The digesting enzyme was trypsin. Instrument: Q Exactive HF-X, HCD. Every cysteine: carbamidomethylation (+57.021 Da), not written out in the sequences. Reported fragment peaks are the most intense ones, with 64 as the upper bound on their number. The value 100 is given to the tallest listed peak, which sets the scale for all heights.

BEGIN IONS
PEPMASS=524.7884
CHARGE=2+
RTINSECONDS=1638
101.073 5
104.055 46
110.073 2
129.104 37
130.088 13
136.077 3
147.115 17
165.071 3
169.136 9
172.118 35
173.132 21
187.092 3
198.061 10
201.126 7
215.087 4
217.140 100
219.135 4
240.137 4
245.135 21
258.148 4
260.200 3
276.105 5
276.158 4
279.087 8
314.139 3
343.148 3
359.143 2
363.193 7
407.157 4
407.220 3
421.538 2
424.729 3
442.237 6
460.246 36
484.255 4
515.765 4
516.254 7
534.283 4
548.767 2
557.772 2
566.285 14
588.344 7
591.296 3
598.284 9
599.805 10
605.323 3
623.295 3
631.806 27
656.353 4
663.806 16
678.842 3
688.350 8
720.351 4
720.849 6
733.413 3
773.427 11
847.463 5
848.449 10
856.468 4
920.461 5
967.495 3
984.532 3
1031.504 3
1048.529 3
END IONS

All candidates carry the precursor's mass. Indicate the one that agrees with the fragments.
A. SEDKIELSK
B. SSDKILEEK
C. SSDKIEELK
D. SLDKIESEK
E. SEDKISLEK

Answer: D (SLDKIESEK).

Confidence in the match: almost certain
Interpreted peaks: y1-H2O (129.104) | a2 (173.132) | y1 (147.115) | y1-NH3 (130.088) | y7 (848.449) | y3 (363.193) | b2 (201.126) | y2 (276.158) | y2-H2O (258.148) | y7++ (424.729) | y5 (605.323) | y6 (733.413)
Probable co-eluting peptide: MLMM[Oxidation]QM[Oxidation]GQKPSEK/3 at m/z 524.25, with b2 (245.135) | y4 (460.246) | y5 (588.344) | y7 (773.427) | y8 (920.461) | y9 (1048.529)